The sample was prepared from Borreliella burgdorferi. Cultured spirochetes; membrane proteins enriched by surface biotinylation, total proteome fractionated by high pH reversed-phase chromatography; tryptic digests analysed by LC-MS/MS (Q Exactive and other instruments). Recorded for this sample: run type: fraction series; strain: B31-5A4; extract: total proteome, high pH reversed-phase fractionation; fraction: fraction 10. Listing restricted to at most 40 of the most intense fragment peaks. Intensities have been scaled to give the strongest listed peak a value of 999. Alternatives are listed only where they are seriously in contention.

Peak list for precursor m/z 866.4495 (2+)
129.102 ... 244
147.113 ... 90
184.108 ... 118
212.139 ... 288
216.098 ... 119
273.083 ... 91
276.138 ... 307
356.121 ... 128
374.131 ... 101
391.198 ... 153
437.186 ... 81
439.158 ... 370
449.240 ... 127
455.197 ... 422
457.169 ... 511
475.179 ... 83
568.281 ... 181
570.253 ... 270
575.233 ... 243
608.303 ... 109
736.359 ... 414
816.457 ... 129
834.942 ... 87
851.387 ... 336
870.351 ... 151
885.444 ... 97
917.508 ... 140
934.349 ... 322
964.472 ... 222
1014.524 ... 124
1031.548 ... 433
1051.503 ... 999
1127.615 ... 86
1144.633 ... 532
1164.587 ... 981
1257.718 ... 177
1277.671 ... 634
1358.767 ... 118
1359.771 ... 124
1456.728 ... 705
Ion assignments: 147.11 y1, 816.46 y7, 917.51 y8, 1031.55 y9, 1144.63 y10, 1257.72 y11, 1358.77 y12, 608.30 b11(2+), 129.10 y1-18, 1014.52 y9-17, 1127.62 y10-17, 1359.77 y12 M+1
Matches:
1. (ac)-DN(deam)TTIINTGNKEQIK [0.90]
PTMs: acetylation on the N-terminus and deamidation on N2 | Molecular formula: C72H122N20O29 | Calculated monoisotopic mass: 1730.8687 Da | Precursor mass error: +9.1 ppm